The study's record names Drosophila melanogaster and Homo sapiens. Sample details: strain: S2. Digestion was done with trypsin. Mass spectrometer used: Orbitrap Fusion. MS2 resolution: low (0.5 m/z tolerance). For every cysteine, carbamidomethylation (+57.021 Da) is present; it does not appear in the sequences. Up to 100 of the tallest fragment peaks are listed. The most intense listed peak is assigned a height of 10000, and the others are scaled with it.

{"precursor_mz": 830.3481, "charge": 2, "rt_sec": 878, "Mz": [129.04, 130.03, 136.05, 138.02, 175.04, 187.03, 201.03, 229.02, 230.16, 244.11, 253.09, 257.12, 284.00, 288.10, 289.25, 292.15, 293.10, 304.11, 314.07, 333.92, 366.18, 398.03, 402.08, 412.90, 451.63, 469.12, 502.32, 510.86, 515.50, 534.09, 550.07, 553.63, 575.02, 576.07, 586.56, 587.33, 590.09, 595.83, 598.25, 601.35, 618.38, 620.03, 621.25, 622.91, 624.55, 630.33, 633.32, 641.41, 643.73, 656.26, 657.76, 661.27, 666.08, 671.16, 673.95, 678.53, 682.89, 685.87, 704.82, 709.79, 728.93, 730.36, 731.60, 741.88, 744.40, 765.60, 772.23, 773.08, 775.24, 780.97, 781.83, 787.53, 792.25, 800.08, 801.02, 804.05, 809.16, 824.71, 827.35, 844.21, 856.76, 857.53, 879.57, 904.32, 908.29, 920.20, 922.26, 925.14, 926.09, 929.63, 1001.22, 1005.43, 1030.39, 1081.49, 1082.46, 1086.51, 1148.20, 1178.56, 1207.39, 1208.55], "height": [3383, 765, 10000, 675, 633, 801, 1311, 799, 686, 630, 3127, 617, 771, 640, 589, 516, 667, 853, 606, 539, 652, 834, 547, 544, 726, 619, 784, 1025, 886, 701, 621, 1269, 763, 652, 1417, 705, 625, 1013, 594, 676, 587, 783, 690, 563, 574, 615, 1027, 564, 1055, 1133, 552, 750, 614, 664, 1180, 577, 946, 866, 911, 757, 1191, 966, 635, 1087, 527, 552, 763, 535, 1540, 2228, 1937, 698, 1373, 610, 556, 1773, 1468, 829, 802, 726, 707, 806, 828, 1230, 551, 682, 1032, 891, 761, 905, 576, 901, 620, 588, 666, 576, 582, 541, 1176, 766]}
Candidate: KIDSTDDETSDAEYA (confidence 90%)
Mods: none
Monoisotopic mass: 1658.6795 Da
Bonds covered: 5 of 14
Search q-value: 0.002
Residues the ladder does not order: K1-D7, S10-D11, A12-E13, Y14-A15
Fragment annotation:
| m/z | ion |
|---|---|
| 253.09 | y2 |
| 775.24 | b7 |
| 904.32 | b8 |
| 1005.43 | b9 |
| 1207.39 | b11 |
| 550.07 | y5-H2O |
| 136.05 | Imm-Y |
| 1208.55 | b11 iso1 |